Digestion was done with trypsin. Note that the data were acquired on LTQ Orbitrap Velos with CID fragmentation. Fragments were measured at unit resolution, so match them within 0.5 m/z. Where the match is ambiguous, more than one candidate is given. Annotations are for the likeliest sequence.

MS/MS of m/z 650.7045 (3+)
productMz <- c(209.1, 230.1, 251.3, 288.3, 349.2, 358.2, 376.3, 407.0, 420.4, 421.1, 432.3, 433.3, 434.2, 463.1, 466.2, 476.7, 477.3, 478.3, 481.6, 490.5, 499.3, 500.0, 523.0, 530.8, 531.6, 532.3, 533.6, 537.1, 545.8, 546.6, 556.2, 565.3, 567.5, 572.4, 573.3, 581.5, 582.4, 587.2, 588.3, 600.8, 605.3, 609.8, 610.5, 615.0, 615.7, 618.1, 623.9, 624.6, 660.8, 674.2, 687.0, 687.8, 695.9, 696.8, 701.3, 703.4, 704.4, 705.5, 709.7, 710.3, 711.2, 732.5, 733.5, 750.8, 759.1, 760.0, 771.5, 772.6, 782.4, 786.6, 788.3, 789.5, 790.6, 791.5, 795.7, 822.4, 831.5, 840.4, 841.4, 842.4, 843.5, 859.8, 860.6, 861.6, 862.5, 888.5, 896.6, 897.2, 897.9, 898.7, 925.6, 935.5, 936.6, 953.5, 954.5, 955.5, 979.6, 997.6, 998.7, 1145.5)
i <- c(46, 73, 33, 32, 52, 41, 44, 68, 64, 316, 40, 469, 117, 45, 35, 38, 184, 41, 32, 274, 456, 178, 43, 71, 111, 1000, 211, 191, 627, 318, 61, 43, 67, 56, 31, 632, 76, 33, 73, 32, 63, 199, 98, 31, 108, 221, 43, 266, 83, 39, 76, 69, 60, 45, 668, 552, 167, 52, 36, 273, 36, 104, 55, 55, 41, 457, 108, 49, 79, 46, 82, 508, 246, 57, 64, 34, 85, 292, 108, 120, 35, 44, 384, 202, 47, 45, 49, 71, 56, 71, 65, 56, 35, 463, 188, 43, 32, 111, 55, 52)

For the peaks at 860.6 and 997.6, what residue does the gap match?
The separation is 137.0, consistent with histidine (H) at residue mass 137.1.

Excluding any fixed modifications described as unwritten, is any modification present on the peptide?
Yes, it is modified: a TMT 6/10/11-plex tag on the N-terminus and a TMT 6/10/11-plex tag on K15.

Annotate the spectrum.
376.3 y1 +K(+229.16), 433.3 y2 +G, 532.3 y3 +V, 732.5 y5 +TV, 789.5 y6 +G, 860.6 y7 +A, 997.6 y8 +H, 499.3 y8++, 624.6 y10++ +HI, 432.3 b2 +(+229.16)-MA, 588.3 b4 +GV, 703.4 b5 +D, 840.4 b6 +H, 421.1 b6++, 953.5 b7 +I, 477.3 b7++, 545.8 b8++ +H, 581.5 b9++ +A, 609.8 b10++ +G, 660.8 b11++ +T, 710.3 b12++ +V, 788.3 b14++ +VG, 771.5 y6-H2O, 490.5 y8-H2O++, 822.4 b6-H2O, 935.5 b7-H2O, 537.1 b8-H2O++, 434.2 y2 isotope, 704.4 b5 isotope, 733.5 y5 isotope, 772.6 y6-H2O isotope, 790.6 y6 isotope, 841.4 b6 isotope, 861.6 y7 isotope, 936.6 b7-H2O isotope, 954.5 b7 isotope, 998.7 y8 isotope

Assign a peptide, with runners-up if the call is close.
#1 (+229.16)-MAGVDHIHAGTVVGK(+229.16) | 0.99

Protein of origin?
Ribulose bisphosphate carboxylase large chain (PCAL00307_LOCUS749, A0A7S3ZJL7), residues 323 to 337; number of other genes with the same peptide: 1.

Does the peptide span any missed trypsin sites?
Count: 0.

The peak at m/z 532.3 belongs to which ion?
At m/z 532.3 the ion is y3, which denotes the last 3 residues (VGK), charge 1+.